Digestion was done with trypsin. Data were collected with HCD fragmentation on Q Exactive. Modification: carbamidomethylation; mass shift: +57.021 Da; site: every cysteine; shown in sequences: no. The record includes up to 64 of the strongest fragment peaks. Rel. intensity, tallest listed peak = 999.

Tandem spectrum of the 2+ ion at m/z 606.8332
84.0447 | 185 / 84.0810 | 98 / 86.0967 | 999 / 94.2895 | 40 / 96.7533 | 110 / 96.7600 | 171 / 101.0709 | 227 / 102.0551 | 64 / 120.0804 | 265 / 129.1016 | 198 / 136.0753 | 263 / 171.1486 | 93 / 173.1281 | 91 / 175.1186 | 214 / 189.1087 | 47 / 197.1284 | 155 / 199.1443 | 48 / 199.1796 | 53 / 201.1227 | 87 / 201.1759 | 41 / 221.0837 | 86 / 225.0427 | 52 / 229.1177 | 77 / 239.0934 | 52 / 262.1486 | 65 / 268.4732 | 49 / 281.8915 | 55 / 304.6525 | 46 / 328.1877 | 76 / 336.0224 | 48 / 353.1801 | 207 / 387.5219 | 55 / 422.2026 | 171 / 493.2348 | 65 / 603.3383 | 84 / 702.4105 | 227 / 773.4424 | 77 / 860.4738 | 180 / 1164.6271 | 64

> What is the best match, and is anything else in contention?
[Gln->pyro-Glu]-QIQSAVEIVSR (99%)

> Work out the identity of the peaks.
86.0967: immonium L/I
702.4105: y6
101.0709: immonium Q
175.1186: y1
353.1801: b3
84.0447: a1
860.4738: y8
422.2026: b4-H2O
197.1284: a2
201.1227: internal VE-CO
603.3383: y5
229.1177: internal VE
773.4424: y7
493.2348: b5-H2O
262.1486: y2
102.0551: immonium E

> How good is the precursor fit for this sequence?
The m/z calculates to 606.8328, so the error is +0.7 ppm.